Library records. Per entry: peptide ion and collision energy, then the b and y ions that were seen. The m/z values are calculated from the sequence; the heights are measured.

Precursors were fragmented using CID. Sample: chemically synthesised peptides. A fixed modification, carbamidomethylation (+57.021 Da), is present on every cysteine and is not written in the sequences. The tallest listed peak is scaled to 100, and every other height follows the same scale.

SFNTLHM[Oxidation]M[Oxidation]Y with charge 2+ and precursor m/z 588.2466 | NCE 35
182.081  5 y1
235.108  32 b2
329.117  8 y2
349.151  7 b3
350.674  2 b6++
363.651  1 y5++
414.175  4 y6++
424.192  4 b7++
450.198  20 b4
471.196  49 y7++
476.152  22 y3
497.710  84 b8++
544.731  35 y8++
563.282  14 b5
613.211  71 y4
700.341  14 b6
726.295  46 y5
827.343  51 y6
847.377  11 b7
941.386  100 y7
994.412  16 b8

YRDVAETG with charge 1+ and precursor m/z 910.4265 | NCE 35
320.172  9 b2
435.199  19 b3
534.267  7 b4
605.304  19 b5
734.347  100 b6
747.363  5 y7
835.394  16 b7

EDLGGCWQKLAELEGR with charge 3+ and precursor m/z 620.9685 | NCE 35
232.140  12 y2
245.077  4 b2
302.158  1 y5++
337.677  3 y6++
358.161  3 b3
361.183  30 y3
394.219  1 y7++
415.182  3 b4
458.267  19 y8++
472.204  2 b5
474.267  46 y4
522.296  5 y9++
537.737  3 b9++
594.279  17 b10++
603.310  100 y5
629.798  7 b11++
632.234  1 b6
674.347  66 y6
694.319  15 b12++
695.351  13 y11++
723.862  14 y12++
750.861  15 b13++
752.372  64 y13++
787.431  9 y7
808.914  18 y14++
815.383  16 b14++
818.314  6 b7
866.428  2 y15++
915.526  2 y8
946.372  5 b8
1074.467  1 b9

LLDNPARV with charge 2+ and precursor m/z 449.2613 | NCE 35
227.175  32 b2
274.187  6 y2
336.177  2 y6++
342.202  14 b3
345.224  2 y3
390.722  31 b7++
392.719  4 y7++
442.277  31 y4
456.245  4 b4
556.320  18 y5
624.335  2 b6
671.347  100 y6
780.436  2 b7
784.431  4 y7

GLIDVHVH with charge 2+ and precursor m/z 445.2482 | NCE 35
156.077  5 y1
171.113  14 b2
246.140  5 y4++
255.145  5 y2
284.197  8 b3
303.653  1 y5++
360.195  100 y6++
392.204  17 y3
399.224  8 b4
416.737  4 y7++
491.272  22 y4
498.292  5 b5
606.299  74 y5
635.351  5 b6
719.383  47 y6
734.420  7 b7

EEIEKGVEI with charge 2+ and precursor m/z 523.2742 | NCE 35
259.092  25 b2
261.145  93 y2
360.213  7 y3
372.177  7 b3
393.206  7 b7++
394.232  57 y7++
417.234  25 y4
457.727  89 b8++
458.753  46 y8++
501.219  36 b4
545.329  71 y5
674.372  100 y6
785.404  43 b7
787.456  54 y7
914.447  57 b8
916.499  7 y8

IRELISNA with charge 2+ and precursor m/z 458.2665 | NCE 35
204.098  12 y2
270.192  7 b2
291.130  49 y3
313.205  2 b5++
356.721  2 b6++
399.235  16 b3
404.214  29 y4
413.743  87 b7++
512.319  20 b4
517.298  1 y5
625.403  100 b5
646.341  6 y6
712.435  25 b6
826.478  5 b7

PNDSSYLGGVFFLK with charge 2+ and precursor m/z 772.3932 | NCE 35
260.197  7 y2
327.130  32 b3
407.265  22 y3
414.162  18 b4
501.194  10 b5
554.334  53 y4
565.816  3 y10++
653.402  11 y5
664.257  22 b6
710.424  37 y6
723.867  3 y13++
767.445  29 y7
834.363  8 b8
880.529  100 y8
891.384  4 b9
990.453  23 b10
1043.592  73 y9
1130.625  53 y10
1137.521  18 b11
1217.656  43 y11
1284.589  16 b12
1332.683  47 y12
1397.674  20 b13
1446.726  12 y13